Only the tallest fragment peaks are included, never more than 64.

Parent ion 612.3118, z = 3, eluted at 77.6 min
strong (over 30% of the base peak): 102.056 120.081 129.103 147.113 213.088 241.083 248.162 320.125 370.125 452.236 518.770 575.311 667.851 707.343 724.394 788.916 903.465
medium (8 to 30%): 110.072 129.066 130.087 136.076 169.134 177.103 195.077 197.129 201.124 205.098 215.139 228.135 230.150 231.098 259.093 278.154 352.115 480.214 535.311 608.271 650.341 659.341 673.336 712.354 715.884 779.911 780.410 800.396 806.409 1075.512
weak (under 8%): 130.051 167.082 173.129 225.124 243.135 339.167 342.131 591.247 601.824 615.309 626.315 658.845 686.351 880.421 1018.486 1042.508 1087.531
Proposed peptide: EEELNAIRTEN[Deamidated]SSLTK
Probability: 99%
Not ruled out: none
Modifications: deamidation on N11 | Calculated mass: 1833.8956 Da | Mass error: +9.8 ppm | From protein: Kinectin (KTN1, Q86UP2) | Position in protein: 762-777 | Protein's organism: Homo sapiens | Order taken from the database: N5-A6, T9-E10, S12-L14
Fragment ions:
* 147.113 = y1
* 248.162 = y2
* 535.311 = y5
* 650.341 = y6
* 880.421 = y8
* 518.770 = y9++
* 575.311 = y10++
* 667.851 = y12++
* 724.394 = y13++
* 788.916 = y14++
* 259.093 = b2
* 129.103 = y1-H2O
* 130.087 = y1-NH3
* 230.150 = y2-H2O
* 601.824 = y11-H2O++
* 658.845 = y12-H2O++
* 659.341 = y12-NH3++
* 715.884 = y13-NH3++
* 779.911 = y14-H2O++
* 780.410 = y14-NH3++
* 241.083 = b2-H2O
* 370.125 = b3-H2O
* 102.056 = a1
* 231.098 = a2
* 173.129 = int. SL-CO
* 197.129 = int. LT-H2O
* 201.124 = int. SL
* 215.139 = int. LT
* 225.124 = int. EL-H2O
* 228.135 = int. LN
* 243.135 = int. EL

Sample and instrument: Species of origin: Homo sapiens. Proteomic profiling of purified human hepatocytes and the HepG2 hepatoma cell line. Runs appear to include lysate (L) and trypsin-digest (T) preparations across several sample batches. Protease: trypsin. Note that fragmentation was by HCD.